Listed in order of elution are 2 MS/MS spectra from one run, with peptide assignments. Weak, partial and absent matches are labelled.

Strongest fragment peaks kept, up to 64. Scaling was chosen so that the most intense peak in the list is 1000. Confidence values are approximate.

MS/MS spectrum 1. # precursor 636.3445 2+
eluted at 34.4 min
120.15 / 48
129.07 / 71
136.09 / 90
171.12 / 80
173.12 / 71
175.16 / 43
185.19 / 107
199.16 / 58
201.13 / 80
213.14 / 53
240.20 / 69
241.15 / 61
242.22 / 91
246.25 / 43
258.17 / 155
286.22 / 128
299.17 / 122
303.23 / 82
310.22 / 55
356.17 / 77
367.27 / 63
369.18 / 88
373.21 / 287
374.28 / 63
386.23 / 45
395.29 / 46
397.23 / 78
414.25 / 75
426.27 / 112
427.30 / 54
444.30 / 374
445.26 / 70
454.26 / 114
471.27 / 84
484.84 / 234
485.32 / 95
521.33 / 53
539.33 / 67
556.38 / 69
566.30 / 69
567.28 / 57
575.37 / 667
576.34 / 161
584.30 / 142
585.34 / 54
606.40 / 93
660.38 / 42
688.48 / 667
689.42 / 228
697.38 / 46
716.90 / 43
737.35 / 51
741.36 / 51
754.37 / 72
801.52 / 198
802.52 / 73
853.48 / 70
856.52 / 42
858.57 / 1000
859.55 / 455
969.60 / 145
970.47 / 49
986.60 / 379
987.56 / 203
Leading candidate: N[Deamidated]GIQGLIMAPTR - 0.98
Modified residues: deamidation on N1
Backbone bonds with an ion: 9 of 11
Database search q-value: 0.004
From protein: DEAD/DEAH box helicase domain protein (Nmar_1182, A9A5S3)
Species: Nitrosopumilus maritimus
Peaks accounted for: 173.12 (b2+), 175.16 (y1+), 258.17 (a3+ or y2-H2O+), 286.22 (b3+), 356.17 (y3-NH3+), 373.21 (y3+), 374.28 (y3+ iso1), 386.23 (a4+), 397.23 (b4-NH3+), 414.25 (b4+), 426.27 (y4-H2O+), 444.30 (y4+), 445.26 (y4+ iso1), 454.26 (b5-NH3+), 471.27 (b5+), 484.84 (y9-H2O++), 556.38 (a6+), 566.30 (b6-H2O+), 575.37 (y5+), 576.34 (y5+ iso1), 584.30 (b6+), 585.34 (b6+ iso1), 688.48 (y6+), 689.42 (y6+ iso1), 697.38 (b7+), 801.52 (y7+), 802.52 (y7+ iso1), 858.57 (y8+), 859.55 (y8+ iso1), 969.60 (y9-NH3+), 970.47 (y9-NH3+ iso1), 986.60 (y9+), 987.56 (y9+ iso1)

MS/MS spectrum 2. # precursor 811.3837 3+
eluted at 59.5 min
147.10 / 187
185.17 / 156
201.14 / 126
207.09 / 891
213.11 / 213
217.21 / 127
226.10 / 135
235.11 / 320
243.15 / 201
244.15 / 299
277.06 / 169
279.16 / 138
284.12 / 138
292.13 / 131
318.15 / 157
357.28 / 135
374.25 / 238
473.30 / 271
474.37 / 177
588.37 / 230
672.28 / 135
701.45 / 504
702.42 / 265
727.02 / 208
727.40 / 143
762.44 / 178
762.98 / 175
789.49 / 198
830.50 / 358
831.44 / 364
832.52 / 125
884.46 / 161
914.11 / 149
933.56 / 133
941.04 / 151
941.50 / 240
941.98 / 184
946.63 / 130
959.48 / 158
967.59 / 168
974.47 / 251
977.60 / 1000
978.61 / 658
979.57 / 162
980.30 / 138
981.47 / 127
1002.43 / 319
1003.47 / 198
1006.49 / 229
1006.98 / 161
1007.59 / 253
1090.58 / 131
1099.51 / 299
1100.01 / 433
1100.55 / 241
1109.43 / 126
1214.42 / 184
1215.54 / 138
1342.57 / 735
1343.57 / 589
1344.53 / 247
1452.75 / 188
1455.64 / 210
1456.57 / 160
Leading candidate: no confident match

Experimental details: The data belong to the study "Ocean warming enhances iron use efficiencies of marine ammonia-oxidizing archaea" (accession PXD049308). Source species: Nitrosopumilus maritimus SCM1. The peptides result from digestion with trypsin. Instrument | Orbitrap Fusion. MS2 resolution: low (0.5 m/z tolerance).